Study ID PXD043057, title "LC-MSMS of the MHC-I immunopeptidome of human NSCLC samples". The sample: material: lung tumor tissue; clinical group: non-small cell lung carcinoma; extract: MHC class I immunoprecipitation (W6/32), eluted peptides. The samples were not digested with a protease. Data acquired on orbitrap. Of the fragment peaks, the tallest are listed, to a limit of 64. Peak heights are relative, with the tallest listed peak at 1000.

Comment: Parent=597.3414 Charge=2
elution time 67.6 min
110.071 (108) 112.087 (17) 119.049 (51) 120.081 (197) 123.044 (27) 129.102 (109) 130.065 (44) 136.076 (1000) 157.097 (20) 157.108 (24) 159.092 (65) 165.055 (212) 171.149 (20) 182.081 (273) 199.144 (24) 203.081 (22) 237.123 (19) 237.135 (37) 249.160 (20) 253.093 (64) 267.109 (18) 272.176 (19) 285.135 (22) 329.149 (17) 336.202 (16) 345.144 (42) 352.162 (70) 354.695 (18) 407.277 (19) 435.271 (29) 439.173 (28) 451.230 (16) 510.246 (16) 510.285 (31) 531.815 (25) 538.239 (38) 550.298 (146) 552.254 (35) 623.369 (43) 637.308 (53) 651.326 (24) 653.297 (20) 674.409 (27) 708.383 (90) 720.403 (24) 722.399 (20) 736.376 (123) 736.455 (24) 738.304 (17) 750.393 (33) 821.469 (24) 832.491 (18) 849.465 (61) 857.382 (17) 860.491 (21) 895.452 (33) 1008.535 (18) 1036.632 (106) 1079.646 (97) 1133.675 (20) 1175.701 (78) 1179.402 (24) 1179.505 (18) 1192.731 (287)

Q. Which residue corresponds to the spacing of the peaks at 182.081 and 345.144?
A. gap=163.063; residue=tyrosine (Y); residue mass=163.063

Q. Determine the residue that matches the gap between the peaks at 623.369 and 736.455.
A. Between the peaks lies a gap of 113.086, matching leucine or isoleucine (L/I), for which the residue mass is 113.084.

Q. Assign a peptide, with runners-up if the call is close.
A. KMIHILLYY [99%]

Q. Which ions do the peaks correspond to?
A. {"y1": 182.081, "y2": 345.144, "b4": 510.285, "b5": 623.369, "b6": 736.455, "imm(H)": 110.071, "imm(Y)": 136.076}

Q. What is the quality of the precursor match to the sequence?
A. The m/z calculates to 597.3412, so the error is +0.3 ppm.

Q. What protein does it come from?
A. 26S proteasome non-ATPase regulatory subunit 10 (PSMD10, O75832), residues 153 to 161.

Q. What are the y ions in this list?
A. y1 and y2.